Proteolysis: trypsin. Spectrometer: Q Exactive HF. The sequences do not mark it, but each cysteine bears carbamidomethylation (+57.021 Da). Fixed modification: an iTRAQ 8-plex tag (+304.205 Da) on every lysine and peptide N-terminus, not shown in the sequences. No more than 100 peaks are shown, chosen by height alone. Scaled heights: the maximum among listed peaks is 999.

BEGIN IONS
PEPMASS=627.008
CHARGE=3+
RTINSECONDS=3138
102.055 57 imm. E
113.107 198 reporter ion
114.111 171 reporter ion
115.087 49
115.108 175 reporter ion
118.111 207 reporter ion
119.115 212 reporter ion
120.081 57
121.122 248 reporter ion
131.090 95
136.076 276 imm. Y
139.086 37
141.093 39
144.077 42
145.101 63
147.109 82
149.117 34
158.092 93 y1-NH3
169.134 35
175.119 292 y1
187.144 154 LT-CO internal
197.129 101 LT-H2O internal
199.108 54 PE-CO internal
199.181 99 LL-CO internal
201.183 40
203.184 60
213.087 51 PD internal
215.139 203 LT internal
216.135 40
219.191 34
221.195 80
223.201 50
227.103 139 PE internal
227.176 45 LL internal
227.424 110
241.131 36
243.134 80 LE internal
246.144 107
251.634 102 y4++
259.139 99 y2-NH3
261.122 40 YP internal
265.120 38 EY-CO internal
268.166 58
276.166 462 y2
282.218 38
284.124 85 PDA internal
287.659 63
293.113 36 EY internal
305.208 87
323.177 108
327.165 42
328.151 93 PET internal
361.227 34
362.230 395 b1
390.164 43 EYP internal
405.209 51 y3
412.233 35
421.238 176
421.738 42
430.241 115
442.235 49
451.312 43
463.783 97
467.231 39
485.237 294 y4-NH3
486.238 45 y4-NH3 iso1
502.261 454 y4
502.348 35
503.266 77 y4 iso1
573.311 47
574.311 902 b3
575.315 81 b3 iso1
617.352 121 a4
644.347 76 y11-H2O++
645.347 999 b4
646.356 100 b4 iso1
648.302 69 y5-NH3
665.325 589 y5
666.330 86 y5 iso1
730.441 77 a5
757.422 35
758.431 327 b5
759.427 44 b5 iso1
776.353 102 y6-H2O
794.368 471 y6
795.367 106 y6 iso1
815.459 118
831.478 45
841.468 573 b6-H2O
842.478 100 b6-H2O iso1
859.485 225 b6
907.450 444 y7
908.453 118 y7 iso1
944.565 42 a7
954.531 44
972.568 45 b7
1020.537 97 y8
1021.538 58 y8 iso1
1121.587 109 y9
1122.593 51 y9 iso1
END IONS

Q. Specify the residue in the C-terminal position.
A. Arginine, i.e. R.

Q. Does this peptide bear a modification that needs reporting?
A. The answer is no.

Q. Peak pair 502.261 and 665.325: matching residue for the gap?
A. The gap is 163.064, which matches tyrosine (Y), residue mass 163.063.

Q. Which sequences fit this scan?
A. GPDALTLLEYPETR [near certain, 99%]

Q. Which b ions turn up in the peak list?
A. b1, b3, b4, b5, b6 and b7.

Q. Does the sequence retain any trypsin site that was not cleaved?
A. No missed sites.